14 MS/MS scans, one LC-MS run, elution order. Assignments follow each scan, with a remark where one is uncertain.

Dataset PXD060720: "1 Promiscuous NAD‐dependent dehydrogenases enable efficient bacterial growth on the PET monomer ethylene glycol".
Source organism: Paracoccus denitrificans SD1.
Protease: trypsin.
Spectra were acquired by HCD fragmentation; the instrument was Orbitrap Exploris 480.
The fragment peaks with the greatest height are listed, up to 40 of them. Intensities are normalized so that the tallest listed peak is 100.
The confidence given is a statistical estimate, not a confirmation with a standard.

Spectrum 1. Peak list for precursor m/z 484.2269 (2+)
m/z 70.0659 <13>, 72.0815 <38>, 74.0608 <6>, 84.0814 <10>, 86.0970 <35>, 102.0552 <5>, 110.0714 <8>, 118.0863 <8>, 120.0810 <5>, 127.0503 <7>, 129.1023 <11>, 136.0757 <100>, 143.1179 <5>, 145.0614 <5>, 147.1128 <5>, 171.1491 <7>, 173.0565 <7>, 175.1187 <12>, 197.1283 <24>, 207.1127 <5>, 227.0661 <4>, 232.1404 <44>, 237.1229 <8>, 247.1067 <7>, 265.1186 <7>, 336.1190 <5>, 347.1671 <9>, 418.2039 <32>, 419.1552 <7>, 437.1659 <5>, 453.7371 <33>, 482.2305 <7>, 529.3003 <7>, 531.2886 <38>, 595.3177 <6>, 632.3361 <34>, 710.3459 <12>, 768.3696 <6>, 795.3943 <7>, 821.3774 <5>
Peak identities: 175.1187 (y1 +R), 232.1404 (y2 +G), 347.1671 (y3 +D), 418.2039 (y4 +A), 531.2886 (y5 +L), 632.3361 (y6 +T), 795.3943 (y7 +Y), 173.0565 (b2 +GD), 336.1190 (b3 +Y), 437.1659 (b4 +T), 419.1552 (b4-18), 145.0614 (a2), 237.1229 (YT-28 internal), 247.1067 (YT-18 internal), 265.1186 (YT internal), 74.0608 (imm. T), 86.0970 (imm. L/I), 136.0757 (imm. Y)
Call: GDYTLADGR
Confidence: 99%
Elemental formula: C40H62N12O16; Monoisotopic mass: 966.4407 Da; Neutral mass: 966.439 Da

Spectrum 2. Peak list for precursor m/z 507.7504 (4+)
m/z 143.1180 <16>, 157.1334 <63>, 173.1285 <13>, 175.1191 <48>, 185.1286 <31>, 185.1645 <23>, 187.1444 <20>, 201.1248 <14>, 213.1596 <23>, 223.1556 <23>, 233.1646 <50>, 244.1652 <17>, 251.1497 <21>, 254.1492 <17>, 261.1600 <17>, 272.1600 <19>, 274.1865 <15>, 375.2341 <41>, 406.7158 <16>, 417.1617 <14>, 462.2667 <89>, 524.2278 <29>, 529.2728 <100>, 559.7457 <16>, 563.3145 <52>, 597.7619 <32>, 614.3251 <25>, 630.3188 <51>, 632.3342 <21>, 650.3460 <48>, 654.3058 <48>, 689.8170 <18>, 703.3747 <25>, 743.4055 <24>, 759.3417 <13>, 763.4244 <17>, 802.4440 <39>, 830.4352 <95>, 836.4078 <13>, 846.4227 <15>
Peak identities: 175.1191 (y1 +R), 274.1865 (y2 +V), 375.2341 (y3 +T), 462.2667 (y4 +S), 563.3145 (y5 +T), 650.3460 (y6 +S), 836.4078 (y8 +N(deam)A), 261.1600 (b2 +IF), 654.3058 (b11^2), 689.8170 (b12^2 +A), 632.3342 (y6-18), 703.3747 (y7-18), 233.1646 (a2)
Call: IFTLHADHEQN(deam)ASTSTVR
Confidence: 95%
Elemental formula: C86H134N26O31; Monoisotopic mass: 2026.9708 Da; Neutral mass: 2026.972 Da

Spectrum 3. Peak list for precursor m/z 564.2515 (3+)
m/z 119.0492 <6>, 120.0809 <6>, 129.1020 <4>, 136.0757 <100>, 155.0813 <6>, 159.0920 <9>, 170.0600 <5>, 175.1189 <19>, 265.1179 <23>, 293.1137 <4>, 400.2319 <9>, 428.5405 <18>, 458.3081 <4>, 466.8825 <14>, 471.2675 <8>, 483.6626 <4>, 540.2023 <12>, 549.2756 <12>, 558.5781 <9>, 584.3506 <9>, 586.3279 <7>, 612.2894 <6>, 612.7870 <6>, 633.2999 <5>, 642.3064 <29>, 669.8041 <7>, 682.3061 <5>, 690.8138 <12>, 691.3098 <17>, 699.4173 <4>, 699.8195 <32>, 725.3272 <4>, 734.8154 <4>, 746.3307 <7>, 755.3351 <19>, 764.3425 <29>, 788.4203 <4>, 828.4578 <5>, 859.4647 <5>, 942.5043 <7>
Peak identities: 175.1189 (y1 +R), 400.2319 (y3 +PQ), 471.2675 (y4 +A), 584.3506 (y5 +L), 642.3064 (y11^2), 428.5405 (y11^3), 699.8195 (y12^2 +D), 466.8825 (y12^3), 764.3425 (y13^2 +E), 293.1137 (b2 +YE), 633.2999 (y11-18^2), 690.8138 (y12-18^2), 691.3098 (y12-17^2), 755.3351 (y13-18^2), 265.1179 (a2), 558.5781 (precursor-17^3), 136.0757 (imm. Y)
Call: YEDGEQAYILAPQR with a calcium ion in place of two protons (+37.947 Da); the site is not settled
Confidence: 90%
Neutral mass: 1689.733 Da

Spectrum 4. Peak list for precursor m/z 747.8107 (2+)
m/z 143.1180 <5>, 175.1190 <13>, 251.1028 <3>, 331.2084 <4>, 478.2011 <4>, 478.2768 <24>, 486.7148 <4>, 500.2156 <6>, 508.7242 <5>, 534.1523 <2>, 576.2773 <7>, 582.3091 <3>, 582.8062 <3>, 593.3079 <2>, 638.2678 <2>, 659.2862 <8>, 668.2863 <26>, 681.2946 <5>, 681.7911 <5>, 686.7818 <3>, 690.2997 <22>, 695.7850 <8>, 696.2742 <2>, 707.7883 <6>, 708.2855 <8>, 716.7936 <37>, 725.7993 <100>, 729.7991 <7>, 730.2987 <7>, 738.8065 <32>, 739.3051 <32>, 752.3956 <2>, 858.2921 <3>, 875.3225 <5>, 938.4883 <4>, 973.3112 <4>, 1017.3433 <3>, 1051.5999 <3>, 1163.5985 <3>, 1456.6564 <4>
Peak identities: 175.1190 (y1 +R), 331.2084 (y3 +GV), 478.2768 (y4 +F), 593.3079 (y5 +D), 690.2997 (y12^2), 1017.3433 (b9), 576.2773 (y5-17), 681.2946 (y12-18^2), 681.7911 (y12-17^2), 251.1028 (a2), 738.8065 (precursor-18^2), 739.3051 (precursor-17^2)
Call: DYAENVTADFGVR with a calcium ion in place of two protons (+37.947 Da) (unlocalised)
Confidence: 40%
Neutral mass: 1493.607 Da

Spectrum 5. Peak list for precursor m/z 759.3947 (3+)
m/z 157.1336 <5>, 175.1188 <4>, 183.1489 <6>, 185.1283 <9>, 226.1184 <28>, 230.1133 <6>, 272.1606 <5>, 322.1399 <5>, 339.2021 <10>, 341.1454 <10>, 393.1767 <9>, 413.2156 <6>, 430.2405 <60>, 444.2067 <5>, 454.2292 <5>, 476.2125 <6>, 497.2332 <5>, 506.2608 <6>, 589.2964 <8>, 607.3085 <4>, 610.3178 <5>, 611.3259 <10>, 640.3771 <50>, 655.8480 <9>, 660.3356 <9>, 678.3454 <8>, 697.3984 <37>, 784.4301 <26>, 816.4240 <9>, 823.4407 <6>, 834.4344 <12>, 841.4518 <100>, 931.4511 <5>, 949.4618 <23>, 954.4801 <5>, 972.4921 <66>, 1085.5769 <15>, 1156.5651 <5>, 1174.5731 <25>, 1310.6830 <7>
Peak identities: 175.1188 (y1 +R), 430.2405 (y4 +PAS), 640.3771 (y6 +PI), 697.3984 (y7 +G), 185.1283 (b2 +IA), 272.1606 (b3 +S), 506.2608 (b5 +YA), 607.3085 (b6 +T), 678.3454 (b7 +A), 834.4344 (b9 +GV), 949.4618 (b10 +D), 1174.5731 (b12 +PQ), 413.2156 (y4-17), 589.2964 (b6-18), 660.3356 (b7-18), 816.4240 (b9-18), 931.4511 (b10-18), 1156.5651 (b12-18), 157.1336 (a2), 226.1184 (PQ internal), 230.1133 (TAG internal), 322.1399 (ASY internal), 339.2021 (PQI internal), 341.1454 (DPQ internal), 393.1767 (ASYA internal), 454.2292 (DPQI internal)
Call: IASYATAGVDPQIMGTGPIPASR picked at isotope +3
Confidence: 95%
Elemental formula: C99H161N27O32S; Monoisotopic mass: 2272.1522 Da; Neutral mass: 2275.162 Da (M+3 peak)

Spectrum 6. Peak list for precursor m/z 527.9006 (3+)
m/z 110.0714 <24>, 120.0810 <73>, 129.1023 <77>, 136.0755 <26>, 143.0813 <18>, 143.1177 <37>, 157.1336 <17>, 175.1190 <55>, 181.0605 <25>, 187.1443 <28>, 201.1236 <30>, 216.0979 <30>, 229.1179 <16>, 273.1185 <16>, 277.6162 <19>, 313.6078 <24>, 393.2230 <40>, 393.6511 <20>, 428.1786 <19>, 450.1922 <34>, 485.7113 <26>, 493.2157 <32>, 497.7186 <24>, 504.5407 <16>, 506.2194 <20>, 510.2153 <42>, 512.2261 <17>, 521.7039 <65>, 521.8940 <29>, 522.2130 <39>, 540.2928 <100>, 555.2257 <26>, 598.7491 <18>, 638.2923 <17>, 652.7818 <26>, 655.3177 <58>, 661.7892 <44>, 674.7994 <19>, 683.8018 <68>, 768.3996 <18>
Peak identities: 175.1190 (y1 +R), 393.2230 (y3 +AF), 540.2928 (y4 +F), 655.3177 (y5 +D), 768.3996 (y6 +L), 555.2257 (y9^2 +D(ca)ST), 598.7491 (y10^2 +S), 683.8018 (y12^2 +GI), 216.0979 (b2 +SQ), 273.1185 (b3 +G), 638.2923 (y5-17), 674.7994 (y12-18^2), 521.8940 (precursor-18^3), 201.1236 (IS internal), 229.1179 (LD internal), 120.0810 (imm. F)
Call: SQGISDSTLDFAFR with a calcium ion in place of two protons (+37.947 Da) (unlocalised)
Confidence: 90%
Neutral mass: 1580.680 Da

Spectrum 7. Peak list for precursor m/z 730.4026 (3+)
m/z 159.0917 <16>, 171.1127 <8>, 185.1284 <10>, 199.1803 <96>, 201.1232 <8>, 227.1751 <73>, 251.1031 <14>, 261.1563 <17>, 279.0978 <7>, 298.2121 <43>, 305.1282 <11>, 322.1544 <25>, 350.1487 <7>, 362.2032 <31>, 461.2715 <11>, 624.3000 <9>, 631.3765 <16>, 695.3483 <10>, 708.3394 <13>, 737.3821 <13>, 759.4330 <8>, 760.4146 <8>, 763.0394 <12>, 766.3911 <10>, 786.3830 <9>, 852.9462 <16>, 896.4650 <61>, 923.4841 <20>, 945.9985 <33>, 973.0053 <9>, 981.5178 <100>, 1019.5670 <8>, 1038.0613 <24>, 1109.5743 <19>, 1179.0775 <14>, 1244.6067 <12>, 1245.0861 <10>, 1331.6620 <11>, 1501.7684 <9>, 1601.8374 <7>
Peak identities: 261.1563 (y2 +NK), 362.2032 (y3 +T), 461.2715 (y4 +V), 631.3765 (y6 +GL), 759.4330 (y7 +Q), 852.9462 (y15^2), 896.4650 (y16^2 +S), 945.9985 (y17^2 +V), 981.5178 (y18^2 +A), 1038.0613 (y19^2 +L), 227.1751 (b2 +IL), 298.2121 (b3 +A), 973.0053 (y18-17^2), 199.1803 (a2), 171.1127 (AV internal), 185.1284 (LA internal), 201.1232 (VT internal)
Call: ILAVSGEDRVEFLQGLVTNK picked at isotope +1
Confidence: 99%
Elemental formula: C97H162N26O31; Monoisotopic mass: 2187.1899 Da; Neutral mass: 2188.186 Da (M+1 peak)

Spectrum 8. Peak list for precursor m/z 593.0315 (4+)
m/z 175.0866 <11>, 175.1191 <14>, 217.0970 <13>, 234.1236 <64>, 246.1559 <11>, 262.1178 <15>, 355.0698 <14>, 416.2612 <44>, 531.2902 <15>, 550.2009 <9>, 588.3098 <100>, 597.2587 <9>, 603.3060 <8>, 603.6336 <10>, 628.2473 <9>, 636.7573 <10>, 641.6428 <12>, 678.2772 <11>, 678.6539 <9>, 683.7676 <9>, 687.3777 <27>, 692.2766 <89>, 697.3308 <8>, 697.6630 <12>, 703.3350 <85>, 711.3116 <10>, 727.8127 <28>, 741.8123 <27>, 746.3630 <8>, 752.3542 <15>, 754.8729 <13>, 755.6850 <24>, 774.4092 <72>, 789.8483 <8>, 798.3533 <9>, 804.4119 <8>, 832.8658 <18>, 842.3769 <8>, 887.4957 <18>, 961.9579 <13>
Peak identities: 175.1191 (y1 +R), 246.1559 (y2 +A), 416.2612 (y4 +GI), 531.2902 (y5 +D), 588.3098 (y6 +G), 687.3777 (y7 +V), 774.4092 (y8 +S), 887.4957 (y9 +L), 754.8729 (y15^2), 804.4119 (y16^2 +V), 961.9579 (y19^2 +DAE), 262.1178 (b2 +NF), 746.3630 (y15-17^2), 234.1236 (a2)
Call: NFGQDAEVAEVGQVLSVGDGIAR, carrying a calcium ion in place of two protons (+37.947 Da) at an undetermined site
Confidence: 90%
Neutral mass: 2368.097 Da

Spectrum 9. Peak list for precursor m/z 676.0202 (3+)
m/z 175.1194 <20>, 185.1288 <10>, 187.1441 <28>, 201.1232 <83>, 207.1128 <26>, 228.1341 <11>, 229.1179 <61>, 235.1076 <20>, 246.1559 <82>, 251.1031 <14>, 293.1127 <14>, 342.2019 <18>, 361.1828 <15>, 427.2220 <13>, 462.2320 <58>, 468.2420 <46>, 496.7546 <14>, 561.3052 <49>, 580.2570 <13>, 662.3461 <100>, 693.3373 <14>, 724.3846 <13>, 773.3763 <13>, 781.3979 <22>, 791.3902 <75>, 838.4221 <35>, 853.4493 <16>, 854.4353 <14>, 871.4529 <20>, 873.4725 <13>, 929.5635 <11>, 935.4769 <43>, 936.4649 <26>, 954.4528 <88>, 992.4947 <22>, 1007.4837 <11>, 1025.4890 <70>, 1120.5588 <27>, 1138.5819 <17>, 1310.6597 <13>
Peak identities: 175.1194 (y1 +R), 724.3846 (y6), 781.3979 (y7 +G), 838.4221 (y8 +G), 935.4769 (y9 +P), 468.2420 (y9^2), 992.4947 (y10 +G), 496.7546 (y10^2), 1120.5588 (y12 +GA), 580.2570 (b5), 693.3373 (b6 +I), 342.2019 (DLI internal)
Call: STYDLIVIGAGPGGYVCAIR picked at isotope +1
Confidence: 90%
Neutral mass: 2025.039 Da (M+1 peak)

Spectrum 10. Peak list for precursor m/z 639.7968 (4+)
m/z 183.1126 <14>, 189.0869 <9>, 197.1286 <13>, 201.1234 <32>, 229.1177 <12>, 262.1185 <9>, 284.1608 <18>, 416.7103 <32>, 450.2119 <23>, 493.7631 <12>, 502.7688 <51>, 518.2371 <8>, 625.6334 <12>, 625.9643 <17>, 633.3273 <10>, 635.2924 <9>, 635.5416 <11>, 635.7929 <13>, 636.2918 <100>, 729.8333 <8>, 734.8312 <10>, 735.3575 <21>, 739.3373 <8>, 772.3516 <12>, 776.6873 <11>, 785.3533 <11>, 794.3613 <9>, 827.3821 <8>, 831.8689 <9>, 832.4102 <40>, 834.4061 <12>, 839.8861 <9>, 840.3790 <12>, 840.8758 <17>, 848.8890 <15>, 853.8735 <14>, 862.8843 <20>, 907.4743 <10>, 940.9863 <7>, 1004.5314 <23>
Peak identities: 450.2119 (y4), 636.2918 (y5 +W), 735.3575 (y6 +V), 832.4102 (y7 +P), 416.7103 (y7^2), 776.6873 (y20^3), 229.1177 (b2 +EV), 862.8843 (b15^2), 853.8735 (b15-18^2), 201.1234 (a2), 635.2924 (precursor-18^4), 635.5416 (precursor-17^4), 197.1286 (PV internal), 262.1185 (FN internal), 635.7929 (precursor-17^4 isotope)
Call: EVIDTNLTGLFNMTHPVWSGMR + a calcium ion in place of two protons (+37.947 Da) (site open)
Confidence: 40%
Neutral mass: 2555.158 Da

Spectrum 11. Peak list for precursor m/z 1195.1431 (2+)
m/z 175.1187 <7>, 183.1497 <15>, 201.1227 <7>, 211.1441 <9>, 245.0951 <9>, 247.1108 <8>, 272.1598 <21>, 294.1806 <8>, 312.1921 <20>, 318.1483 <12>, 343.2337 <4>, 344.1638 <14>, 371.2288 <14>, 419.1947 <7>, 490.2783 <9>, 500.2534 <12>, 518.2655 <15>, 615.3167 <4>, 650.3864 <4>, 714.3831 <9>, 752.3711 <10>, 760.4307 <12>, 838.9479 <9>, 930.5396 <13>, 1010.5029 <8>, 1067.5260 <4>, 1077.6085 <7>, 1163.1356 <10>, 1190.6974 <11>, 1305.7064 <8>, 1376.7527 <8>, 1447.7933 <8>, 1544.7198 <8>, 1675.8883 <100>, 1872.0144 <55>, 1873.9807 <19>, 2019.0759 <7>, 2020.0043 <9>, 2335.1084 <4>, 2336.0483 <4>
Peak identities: 175.1187 (y1 +R), 760.4307 (y8), 930.5396 (y10 +GI), 1077.6085 (y11 +F), 1190.6974 (y12 +L), 1305.7064 (y13 +D), 1376.7527 (y14 +A), 1447.7933 (y15 +A), 1675.8883 (y17 +PM), 1872.0144 (y19 +PV), 2019.0759 (y20 +M(ox)), 201.1227 (b2 +SL), 272.1598 (b3 +A), 371.2288 (b4 +V), 518.2655 (b5 +M(ox)), 615.3167 (b6 +P), 714.3831 (b7 +V), 500.2534 (b5-18), 650.3864 (b7-64), 343.2337 (a4), 1163.1356 (precursor-64^2), 245.0951 (M(ox)P internal), 247.1108 (VM(ox) internal), 294.1806 (PVP internal), 318.1483 (AVM(ox) internal), 344.1638 (VM(ox)P internal)
Call: SLAVM(ox)PVPMAADLFGITGAGIVSR
Confidence: 90%
Elemental formula: C106H177N27O31S2; Monoisotopic mass: 2388.2545 Da; Neutral mass: 2388.272 Da

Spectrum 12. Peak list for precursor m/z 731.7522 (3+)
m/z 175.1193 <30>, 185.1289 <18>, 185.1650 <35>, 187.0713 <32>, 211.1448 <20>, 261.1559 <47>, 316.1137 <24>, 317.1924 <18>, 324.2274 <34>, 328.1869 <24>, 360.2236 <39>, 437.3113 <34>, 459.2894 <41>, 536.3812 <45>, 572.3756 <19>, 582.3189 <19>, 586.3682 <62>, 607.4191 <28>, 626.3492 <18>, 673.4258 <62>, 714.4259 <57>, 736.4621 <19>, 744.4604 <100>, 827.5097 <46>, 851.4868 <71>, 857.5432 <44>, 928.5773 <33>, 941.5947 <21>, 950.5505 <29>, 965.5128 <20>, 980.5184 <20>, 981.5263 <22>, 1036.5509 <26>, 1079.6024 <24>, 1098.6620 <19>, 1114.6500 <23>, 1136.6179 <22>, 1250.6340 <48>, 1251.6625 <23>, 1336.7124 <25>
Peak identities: 261.1559 (y2 +NK), 360.2236 (y3 +V), 459.2894 (y4 +V), 572.3756 (y5 +L), 673.4258 (y6 +T), 744.4604 (y7 +A), 857.5432 (y8 +L), 928.5773 (y9 +A), 1114.6500 (y11 +GE), 211.1448 (b2 +PL), 324.2274 (b3 +L), 437.3113 (b4 +I), 536.3812 (b5 +V), 607.4191 (b6 +A), 736.4621 (b7 +E), 851.4868 (b8 +D), 950.5505 (b9 +V), 1079.6024 (b10 +E), 1136.6179 (b11 +G), 1336.7124 (b13 +EA), 185.1289 (AL internal), 187.0713 (EG internal), 316.1137 (AED internal)
Call: PLLIVAEDVEGEALATLVVNK
Confidence: 99%
Elemental formula: C99H169N23O32; Monoisotopic mass: 2192.2304 Da; Neutral mass: 2192.235 Da

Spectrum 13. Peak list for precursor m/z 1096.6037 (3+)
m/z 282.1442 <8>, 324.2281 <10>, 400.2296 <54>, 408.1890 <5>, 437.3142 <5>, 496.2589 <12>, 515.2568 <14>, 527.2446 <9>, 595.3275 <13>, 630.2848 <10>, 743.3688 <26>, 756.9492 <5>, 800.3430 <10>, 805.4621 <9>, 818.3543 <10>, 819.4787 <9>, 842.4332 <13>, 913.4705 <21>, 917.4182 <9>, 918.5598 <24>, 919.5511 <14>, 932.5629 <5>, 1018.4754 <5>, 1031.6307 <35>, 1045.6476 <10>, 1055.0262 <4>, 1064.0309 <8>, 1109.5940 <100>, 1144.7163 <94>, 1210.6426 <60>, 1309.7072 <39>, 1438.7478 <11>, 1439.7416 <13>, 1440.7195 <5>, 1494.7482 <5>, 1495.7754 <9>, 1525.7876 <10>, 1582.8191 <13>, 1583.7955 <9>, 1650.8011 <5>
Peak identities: 400.2296 (y3 +PQR), 515.2568 (y4 +D), 630.2848 (y5 +D), 743.3688 (y6 +L), 842.4332 (y7 +V), 913.4705 (y8 +A), 1109.5940 (y10 +PV), 1210.6426 (y11 +T), 1309.7072 (y12 +V), 1438.7478 (y13 +E), 1525.7876 (y14 +S), 1582.8191 (y15 +G), 595.3275 (b6), 805.4621 (b8 +PL), 1031.6307 (b10 +IL), 1144.7163 (b11 +L), 324.2281 (PLI internal), 437.3142 (PLIL internal), 496.2589 (PGPIM internal), 1439.7416 (y13 isotope)
Call: VPGPIMPLILLP(ox)TTSGTGSEVTPVAVLDDPQR picked at isotope +1
Confidence: 90%
Elemental formula: C146H244N36O47S; Monoisotopic mass: 3285.7530 Da; Neutral mass: 3286.789 Da (M+1 peak)

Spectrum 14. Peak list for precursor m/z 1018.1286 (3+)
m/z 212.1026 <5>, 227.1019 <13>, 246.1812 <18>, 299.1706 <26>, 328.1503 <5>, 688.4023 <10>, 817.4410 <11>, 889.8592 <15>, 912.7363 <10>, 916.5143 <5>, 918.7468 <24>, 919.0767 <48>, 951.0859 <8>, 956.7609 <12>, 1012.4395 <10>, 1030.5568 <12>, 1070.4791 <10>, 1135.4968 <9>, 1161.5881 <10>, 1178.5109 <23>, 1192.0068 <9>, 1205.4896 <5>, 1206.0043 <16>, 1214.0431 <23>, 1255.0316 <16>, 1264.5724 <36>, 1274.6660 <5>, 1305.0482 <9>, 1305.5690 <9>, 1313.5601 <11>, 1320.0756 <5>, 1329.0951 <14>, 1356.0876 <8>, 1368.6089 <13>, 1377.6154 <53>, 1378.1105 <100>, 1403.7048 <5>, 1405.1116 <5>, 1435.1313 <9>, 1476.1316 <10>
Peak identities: 246.1812 (y2 +VK), 688.4023 (y7), 817.4410 (y8 +E), 916.5143 (y9 +V), 1030.5568 (y10 +N), 1161.5881 (y11 +M), 1274.6660 (y12 +L), 1403.7048 (y13 +E), 1178.5109 (y20^2), 1214.0431 (y21^2 +A), 1264.5724 (y22^2 +T), 1329.0951 (y23^2 +E), 1377.6154 (y24^2 +P), 918.7468 (y24^3), 956.7609 (y25^3 +N), 299.1706 (b3 +LAN), 1320.0756 (y23-18^2), 1368.6089 (y24-18^2), 1012.4395 (precursor-17^3), 212.1026 (NP internal), 227.1019 (PE internal), 328.1503 (PET internal), 919.0767 (y24^3 isotope), 1378.1105 (y24^2 isotope)
Call: LANPETASEYAWFMELMNVENASAVVK and a calcium ion in place of two protons (+37.947 Da), position not fixed by the fragments
Confidence: 90%
Neutral mass: 3051.364 Da